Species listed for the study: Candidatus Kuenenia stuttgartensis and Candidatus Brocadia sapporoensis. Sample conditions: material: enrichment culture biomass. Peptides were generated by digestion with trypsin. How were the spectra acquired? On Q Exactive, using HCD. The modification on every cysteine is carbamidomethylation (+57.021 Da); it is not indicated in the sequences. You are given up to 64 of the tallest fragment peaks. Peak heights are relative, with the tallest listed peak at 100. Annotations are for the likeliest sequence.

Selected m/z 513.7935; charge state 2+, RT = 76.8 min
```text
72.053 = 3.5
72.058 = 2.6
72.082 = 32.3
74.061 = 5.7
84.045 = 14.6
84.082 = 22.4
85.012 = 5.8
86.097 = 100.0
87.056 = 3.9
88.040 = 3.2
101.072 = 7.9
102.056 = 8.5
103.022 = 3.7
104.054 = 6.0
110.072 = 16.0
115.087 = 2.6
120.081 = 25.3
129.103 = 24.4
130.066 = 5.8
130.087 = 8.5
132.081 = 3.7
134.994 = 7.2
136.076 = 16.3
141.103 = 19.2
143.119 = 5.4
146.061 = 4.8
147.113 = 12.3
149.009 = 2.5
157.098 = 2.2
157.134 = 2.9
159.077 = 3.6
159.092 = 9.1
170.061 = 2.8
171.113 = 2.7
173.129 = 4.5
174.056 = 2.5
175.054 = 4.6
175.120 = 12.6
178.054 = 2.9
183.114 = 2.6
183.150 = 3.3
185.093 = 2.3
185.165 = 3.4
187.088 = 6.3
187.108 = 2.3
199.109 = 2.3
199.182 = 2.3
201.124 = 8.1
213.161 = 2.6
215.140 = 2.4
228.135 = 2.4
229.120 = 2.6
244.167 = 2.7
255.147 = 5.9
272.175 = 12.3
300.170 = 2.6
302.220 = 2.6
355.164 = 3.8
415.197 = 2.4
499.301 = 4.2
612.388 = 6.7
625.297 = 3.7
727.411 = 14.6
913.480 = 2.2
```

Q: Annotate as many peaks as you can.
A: 86.10 is Imm-L/I; 87.06 is Imm-N; 88.04 is Imm-D; 159.09 is Imm-W; 175.12 is y1; 255.15 is y2-NH3; 272.18 is y2; 300.17 is b2; 415.20 is b3; 499.30 is y4; 612.39 is y5; 727.41 is y6; 913.48 is y7

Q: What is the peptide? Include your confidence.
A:
#1 LWDILNPR (0.99)

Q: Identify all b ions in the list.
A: b2 and b3.